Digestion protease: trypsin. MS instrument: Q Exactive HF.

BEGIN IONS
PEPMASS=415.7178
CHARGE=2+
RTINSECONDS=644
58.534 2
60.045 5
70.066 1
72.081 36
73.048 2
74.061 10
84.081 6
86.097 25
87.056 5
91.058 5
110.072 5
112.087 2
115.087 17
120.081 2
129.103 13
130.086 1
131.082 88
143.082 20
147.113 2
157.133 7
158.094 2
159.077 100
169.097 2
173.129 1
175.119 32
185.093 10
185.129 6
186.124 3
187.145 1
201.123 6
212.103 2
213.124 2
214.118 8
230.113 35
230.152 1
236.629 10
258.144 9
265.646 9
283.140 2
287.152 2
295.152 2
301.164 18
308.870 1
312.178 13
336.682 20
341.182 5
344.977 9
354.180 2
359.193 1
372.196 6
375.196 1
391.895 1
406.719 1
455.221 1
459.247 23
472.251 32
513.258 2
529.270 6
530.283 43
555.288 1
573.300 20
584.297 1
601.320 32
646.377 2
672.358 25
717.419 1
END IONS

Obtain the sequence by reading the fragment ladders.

In neutral form, the 2+ precursor at m/z 415.7178 has a mass of 829.421 Da.

With water plus a proton (19.018) as the starting point, the y ladder from the C-terminus reads:
y1 175.119: +156.101 = R
y2 312.178: +137.059 = H
y3 459.247: +147.069 = F
y4 530.283: +71.036 = A
y5 601.320: +71.037 = A
y6 672.358: +71.038 = A
MH+ - last y ion: 158.07 = a gap that could be A + S, or G + T

b series (read from the N-terminus; start 1.007, a proton):
b2 159.077: +158.070 = a gap that could be A + S, or G + T
b3 230.113: +71.036 = A

What the steps support is [gap 158.070]AAAFHR; they leave the rest open.

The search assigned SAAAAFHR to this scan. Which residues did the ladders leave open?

- SA: calculated 158.069, observed 158.070
Its calculated mass is 829.419 Da, and the precursor gives 829.421.

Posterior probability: 99%
Annotated peaks: y1 = 175.119, y2 = 312.178, y3 = 459.247, y4 = 530.283, y4++ = 265.646, y5 = 601.320, y5++ = 301.164, y6 = 672.358, y6++ = 336.682, b2 = 159.077, b3 = 230.113, y1-NH3 = 158.094, y2-NH3 = 295.152, y4-NH3 = 513.258, y5-NH3 = 584.297, b3-H2O = 212.103, b4-H2O = 283.140, b5-H2O = 354.180, a1 = 60.045, a2 = 131.082, int AA-CO = 115.087, int AA = 143.082, int AAA = 214.118, imm H = 110.072, imm R-NH3 = 112.087, imm F = 120.081